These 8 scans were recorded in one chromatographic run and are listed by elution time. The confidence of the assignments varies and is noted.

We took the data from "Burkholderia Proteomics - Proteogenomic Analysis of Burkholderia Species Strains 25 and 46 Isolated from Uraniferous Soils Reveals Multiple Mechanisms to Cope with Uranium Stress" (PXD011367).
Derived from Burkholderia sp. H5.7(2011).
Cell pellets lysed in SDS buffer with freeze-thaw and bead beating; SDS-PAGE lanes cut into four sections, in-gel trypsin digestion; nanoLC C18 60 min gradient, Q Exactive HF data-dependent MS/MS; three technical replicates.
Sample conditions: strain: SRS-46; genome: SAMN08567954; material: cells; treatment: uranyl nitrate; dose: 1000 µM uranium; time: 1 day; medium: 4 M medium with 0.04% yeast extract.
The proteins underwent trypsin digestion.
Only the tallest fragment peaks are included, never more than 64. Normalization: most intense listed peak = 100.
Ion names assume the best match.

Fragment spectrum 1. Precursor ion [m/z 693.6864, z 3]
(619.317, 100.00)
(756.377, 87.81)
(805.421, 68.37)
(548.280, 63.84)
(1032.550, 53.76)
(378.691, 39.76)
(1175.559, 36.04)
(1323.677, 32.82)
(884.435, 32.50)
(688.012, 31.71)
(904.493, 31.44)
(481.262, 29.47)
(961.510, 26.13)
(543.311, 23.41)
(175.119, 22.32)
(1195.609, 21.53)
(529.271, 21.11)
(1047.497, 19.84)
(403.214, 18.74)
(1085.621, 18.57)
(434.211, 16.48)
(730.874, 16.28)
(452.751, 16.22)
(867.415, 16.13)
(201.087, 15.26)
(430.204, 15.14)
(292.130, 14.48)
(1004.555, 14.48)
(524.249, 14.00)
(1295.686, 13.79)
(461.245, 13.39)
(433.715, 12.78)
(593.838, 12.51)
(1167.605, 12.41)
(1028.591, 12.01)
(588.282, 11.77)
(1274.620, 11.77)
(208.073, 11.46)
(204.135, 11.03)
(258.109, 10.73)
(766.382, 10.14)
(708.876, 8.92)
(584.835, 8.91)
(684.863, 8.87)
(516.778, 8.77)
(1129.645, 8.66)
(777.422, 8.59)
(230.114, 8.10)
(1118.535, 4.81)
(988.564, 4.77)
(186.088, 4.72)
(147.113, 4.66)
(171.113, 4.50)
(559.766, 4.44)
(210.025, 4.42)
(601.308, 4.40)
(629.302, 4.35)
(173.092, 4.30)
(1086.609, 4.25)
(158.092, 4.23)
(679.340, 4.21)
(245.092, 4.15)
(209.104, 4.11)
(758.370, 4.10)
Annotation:
y1-NH3: 158.092
int IG: 171.113
y1: 175.119
int HA: 209.104
int TQ: 230.114
int YQ: 292.130
y7++: 378.691
b6++: 403.214
b3: 430.204
y8-H2O++: 433.715
y8-NH3++: 434.211
y4: 461.245
b9++: 516.778
y9++: 524.249
b4: 529.271
y5: 548.280
y6-H2O: 601.308
y6: 619.317
y12-NH3++: 629.302
prec-NH3+++: 688.012
b12++: 730.874
y7: 756.377
b13++: 766.382
a6: 777.422
b6: 805.421
y8-NH3: 867.415
y8: 884.435
a9: 1004.555
b9: 1032.550
y9: 1047.497
b10: 1195.609
y12: 1274.620
b11: 1323.677
Candidate sequences:
#1 RTD[Carbamidomethyl]VYLIGGYQHASGTQR, moderate
#2 [Carbamidomethyl]-RTDVYLIGGYQHASGTQR, very weak

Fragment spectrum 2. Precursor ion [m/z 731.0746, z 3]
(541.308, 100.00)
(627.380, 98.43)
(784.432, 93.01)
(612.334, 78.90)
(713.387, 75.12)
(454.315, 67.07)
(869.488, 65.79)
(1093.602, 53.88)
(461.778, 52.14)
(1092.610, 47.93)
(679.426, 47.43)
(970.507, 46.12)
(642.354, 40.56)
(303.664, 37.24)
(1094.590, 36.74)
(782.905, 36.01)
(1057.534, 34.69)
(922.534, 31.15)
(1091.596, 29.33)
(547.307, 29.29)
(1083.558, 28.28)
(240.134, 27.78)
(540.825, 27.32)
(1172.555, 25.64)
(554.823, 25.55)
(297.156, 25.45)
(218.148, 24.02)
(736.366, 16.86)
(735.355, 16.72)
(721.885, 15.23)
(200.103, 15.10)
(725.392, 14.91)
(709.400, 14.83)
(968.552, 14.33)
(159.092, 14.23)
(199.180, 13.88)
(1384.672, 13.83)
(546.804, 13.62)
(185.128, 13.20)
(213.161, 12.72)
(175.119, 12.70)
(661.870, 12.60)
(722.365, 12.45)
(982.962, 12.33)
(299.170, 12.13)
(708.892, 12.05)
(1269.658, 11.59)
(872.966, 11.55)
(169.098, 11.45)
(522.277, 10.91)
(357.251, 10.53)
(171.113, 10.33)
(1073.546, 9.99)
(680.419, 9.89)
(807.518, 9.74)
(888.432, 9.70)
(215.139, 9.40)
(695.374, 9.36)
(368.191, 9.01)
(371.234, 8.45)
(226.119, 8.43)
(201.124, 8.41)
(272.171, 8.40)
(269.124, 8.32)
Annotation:
immonium W: 159.092
y2-NH3: 201.124
y2: 218.148
int APQ: 297.156
b4: 454.315
b8++: 461.778
b9++: 554.823
y6: 627.380
b11++: 661.870
b6: 679.426
prec-NH3+++: 725.392
b13++: 782.905
b7: 807.518
y8: 869.488
b8: 922.534
y10: 1083.558
b9-NH3: 1091.596
y11: 1269.658
y12: 1384.672
Candidate sequences:
#1 IRLAPQKDWE[Methyl]ANQPAQLAK, weak

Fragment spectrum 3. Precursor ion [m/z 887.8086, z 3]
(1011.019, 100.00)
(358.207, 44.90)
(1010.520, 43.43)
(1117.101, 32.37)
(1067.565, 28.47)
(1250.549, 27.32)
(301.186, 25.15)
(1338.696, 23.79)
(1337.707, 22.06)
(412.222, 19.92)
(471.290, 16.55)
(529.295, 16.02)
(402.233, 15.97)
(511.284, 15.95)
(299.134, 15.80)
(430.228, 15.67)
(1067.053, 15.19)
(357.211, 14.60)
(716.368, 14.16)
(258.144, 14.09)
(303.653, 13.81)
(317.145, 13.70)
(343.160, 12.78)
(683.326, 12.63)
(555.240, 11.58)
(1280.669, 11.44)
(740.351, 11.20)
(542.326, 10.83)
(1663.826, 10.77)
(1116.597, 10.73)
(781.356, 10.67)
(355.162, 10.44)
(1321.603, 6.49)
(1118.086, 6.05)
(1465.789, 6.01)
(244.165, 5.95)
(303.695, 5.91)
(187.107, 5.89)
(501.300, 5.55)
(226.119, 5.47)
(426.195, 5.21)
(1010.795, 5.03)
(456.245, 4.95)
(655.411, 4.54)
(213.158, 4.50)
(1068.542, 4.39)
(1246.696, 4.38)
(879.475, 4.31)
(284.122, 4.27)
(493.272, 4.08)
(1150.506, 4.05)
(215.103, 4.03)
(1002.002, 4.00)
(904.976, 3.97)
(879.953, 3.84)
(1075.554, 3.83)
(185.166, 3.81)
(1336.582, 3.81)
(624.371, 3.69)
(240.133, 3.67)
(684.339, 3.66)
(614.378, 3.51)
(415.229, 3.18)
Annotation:
int IV-CO: 185.166
y2-NH3: 187.107
int IV: 213.158
int EK-H2O: 240.133
int EK: 258.144
int PDA: 284.122
b4-H2O: 299.134
y3: 301.186
b4: 317.145
int GE[Carbamidomethyl]V: 343.160
int PDAA: 355.162
int SGIV: 357.211
y4: 358.207
a5: 402.233
b5-H2O: 412.222
int PDAAA: 426.195
b5: 430.228
int GE[Carbamidomethyl]VL: 456.245
y5: 471.290
a6: 501.300
b6-H2O: 511.284
b6: 529.295
y6: 542.326
int PDAAAE: 555.240
b7-H2O: 624.371
y7: 655.411
y20-NH3++: 1002.002
y20++: 1010.520
y20++ 13C: 1011.019
y21++: 1067.053
b12: 1067.565
y22++: 1116.597
y26++: 1280.669
y13: 1337.707
y14: 1465.789
Candidate sequences:
#1 TASGIVIPDAAAEKPDQGE[Carbamidomethyl]VLAIGPGK, very weak
#2 TASGIVIPDAAAEKPD[Carbamidomethyl]QGEVLAIGPGK, very weak

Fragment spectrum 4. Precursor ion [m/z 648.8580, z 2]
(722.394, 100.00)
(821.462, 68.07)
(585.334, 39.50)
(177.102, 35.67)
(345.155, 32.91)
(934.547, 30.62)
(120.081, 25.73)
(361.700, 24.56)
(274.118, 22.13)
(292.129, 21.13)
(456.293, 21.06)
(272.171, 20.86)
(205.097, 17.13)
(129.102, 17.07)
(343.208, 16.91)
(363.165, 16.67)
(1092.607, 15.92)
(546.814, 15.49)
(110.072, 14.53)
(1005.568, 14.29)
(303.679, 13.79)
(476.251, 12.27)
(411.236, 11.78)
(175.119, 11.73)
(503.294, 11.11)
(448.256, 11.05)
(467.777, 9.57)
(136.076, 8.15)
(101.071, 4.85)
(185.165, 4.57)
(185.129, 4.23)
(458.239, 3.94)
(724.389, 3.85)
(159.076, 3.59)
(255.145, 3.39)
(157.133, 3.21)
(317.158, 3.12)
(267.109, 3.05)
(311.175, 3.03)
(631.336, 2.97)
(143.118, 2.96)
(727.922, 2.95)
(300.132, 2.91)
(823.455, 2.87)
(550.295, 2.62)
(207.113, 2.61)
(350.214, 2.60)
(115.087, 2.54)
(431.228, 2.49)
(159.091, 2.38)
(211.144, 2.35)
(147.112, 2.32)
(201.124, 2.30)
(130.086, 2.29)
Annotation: -
Candidate sequences: unidentified

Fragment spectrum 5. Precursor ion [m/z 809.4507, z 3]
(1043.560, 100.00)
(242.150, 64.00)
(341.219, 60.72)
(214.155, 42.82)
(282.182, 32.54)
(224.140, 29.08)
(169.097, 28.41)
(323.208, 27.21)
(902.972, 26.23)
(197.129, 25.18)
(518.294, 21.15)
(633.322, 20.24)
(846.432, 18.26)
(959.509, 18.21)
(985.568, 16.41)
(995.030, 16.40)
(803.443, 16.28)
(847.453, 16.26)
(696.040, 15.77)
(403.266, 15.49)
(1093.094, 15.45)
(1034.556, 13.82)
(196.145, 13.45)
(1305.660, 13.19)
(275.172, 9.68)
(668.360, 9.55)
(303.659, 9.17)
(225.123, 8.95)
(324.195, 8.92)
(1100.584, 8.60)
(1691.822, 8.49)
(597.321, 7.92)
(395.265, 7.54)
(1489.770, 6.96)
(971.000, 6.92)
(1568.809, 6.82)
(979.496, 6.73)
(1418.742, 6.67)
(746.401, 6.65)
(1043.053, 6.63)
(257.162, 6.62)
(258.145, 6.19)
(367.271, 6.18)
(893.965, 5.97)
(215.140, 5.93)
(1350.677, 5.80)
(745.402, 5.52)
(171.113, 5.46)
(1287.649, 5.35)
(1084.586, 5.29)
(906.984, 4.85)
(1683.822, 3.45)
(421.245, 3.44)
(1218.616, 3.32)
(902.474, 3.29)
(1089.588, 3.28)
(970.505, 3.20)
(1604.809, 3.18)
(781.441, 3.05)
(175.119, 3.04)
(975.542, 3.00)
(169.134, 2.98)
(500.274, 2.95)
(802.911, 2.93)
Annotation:
int PA: 169.097
int VP-CO: 169.134
int VP: 197.129
a2: 214.155
int TL: 215.140
b2-H2O: 224.140
b2-NH3: 225.123
b2: 242.150
y2-H2O: 257.162
y2-NH3: 258.145
y2: 275.172
int PAI: 282.182
b3-H2O: 323.208
b3-NH3: 324.195
b3: 341.219
int PAIL: 395.265
y3: 403.266
b4-NH3: 421.245
y4-H2O: 500.274
y4: 518.294
int PAILSD: 597.321
y5: 633.322
y19+++: 696.040
y13++: 745.402
y6: 746.401
b15-H2O++: 781.441
y14++: 802.911
prec-H2O+++: 803.443
y15++: 846.432
y7: 847.453
y16-H2O++: 893.965
y16++: 902.972
y17++: 959.509
y8: 975.542
y18++: 995.030
y19-H2O++: 1034.556
y19++: 1043.560
y20-NH3++: 1084.586
y9: 1089.588
y20++: 1093.094
y10: 1218.616
y11-H2O: 1287.649
y11: 1305.660
y12: 1418.742
y13: 1489.770
y14: 1604.809
y15: 1691.822
Candidate sequences:
#1 QLVPAILSDALSENKTLN[Deamidated]DKQK, very strong
Mods: deamidation on N18; Molecular formula: C105H180N28O37; Intensity explained: 87%

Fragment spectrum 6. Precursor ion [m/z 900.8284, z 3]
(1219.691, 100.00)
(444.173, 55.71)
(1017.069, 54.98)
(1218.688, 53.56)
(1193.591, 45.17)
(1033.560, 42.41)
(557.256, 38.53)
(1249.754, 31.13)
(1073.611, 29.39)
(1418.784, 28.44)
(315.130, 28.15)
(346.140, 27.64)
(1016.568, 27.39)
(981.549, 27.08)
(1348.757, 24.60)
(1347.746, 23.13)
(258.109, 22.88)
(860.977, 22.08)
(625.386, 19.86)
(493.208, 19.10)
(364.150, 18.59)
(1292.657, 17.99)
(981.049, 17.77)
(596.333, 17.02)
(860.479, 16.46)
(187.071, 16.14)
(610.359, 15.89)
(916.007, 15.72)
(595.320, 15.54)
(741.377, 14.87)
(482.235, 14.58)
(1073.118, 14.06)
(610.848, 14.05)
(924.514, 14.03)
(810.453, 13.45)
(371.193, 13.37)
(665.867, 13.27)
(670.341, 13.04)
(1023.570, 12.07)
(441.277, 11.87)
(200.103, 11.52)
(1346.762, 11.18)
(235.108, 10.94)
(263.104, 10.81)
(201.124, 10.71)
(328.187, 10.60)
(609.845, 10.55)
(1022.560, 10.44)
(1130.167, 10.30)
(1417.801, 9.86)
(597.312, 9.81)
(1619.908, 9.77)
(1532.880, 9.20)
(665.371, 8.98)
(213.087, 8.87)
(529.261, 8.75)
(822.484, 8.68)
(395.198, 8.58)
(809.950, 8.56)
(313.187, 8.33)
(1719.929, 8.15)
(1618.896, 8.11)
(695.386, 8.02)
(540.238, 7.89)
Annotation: -
Candidate sequences: unassigned

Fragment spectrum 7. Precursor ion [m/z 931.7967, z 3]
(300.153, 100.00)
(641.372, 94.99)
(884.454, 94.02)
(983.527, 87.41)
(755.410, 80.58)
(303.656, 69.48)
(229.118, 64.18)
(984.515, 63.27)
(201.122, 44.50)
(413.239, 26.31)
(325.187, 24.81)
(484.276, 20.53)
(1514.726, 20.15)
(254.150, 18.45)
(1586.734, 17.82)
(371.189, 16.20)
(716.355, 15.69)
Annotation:
a2: 201.122
b2: 229.118
int PGV: 254.150
b3: 300.153
int NPL: 325.187
b4: 413.239
b5: 484.276
y6: 641.372
b7-H2O: 716.355
y7: 755.410
y8: 884.454
y9: 983.527
y13: 1514.726
Candidate sequences:
#1 DLALAYSPGVAFAC[Carbamidomethyl]EEIVENPLNAAR via the M+3 peak, strong
Mods: carbamidomethylation on C14; Molecular formula: C123H192N32O40S; Intensity explained: 81%

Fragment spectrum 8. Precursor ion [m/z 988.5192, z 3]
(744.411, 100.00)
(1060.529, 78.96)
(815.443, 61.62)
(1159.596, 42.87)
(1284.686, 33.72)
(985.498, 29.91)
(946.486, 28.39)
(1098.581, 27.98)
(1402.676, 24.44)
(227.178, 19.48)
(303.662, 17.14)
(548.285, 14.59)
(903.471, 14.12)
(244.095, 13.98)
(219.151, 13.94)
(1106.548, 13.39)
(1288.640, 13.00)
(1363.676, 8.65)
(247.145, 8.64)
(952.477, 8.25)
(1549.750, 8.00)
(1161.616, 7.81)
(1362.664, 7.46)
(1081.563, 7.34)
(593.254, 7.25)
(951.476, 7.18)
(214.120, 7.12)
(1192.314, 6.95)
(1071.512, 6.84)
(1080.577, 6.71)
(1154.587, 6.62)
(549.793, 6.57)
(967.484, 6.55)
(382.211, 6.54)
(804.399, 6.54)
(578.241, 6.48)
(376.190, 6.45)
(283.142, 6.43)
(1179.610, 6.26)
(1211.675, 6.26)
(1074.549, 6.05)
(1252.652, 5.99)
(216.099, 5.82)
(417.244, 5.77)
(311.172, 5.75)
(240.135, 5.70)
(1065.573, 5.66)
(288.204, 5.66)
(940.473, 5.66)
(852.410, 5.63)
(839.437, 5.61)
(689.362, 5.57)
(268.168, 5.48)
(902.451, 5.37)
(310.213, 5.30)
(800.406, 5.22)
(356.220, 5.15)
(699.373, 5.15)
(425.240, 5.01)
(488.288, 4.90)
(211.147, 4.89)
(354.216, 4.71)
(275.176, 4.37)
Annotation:
int VN: 214.120
int SQ: 216.099
b2: 227.178
int NE: 244.095
int APV: 268.168
y2: 288.204
b3: 356.220
y3: 417.244
b4-H2O: 425.240
y4: 548.285
b6: 699.373
y6: 744.411
b7: 800.406
y7: 815.443
y8: 946.486
b9-H2O: 967.484
b9: 985.498
y9: 1060.529
b10-H2O: 1080.577
b10-NH3: 1081.563
b10: 1098.581
y10: 1159.596
b11: 1211.675
y11: 1288.640
y12: 1402.676
y13: 1549.750
Candidate sequences:
#1 LLESQQTNAILTTFNEVNMAPVMELR via the M+1 peak, strong
Mods: none; Molecular formula: C128H212N34O42S2; Intensity explained: 65%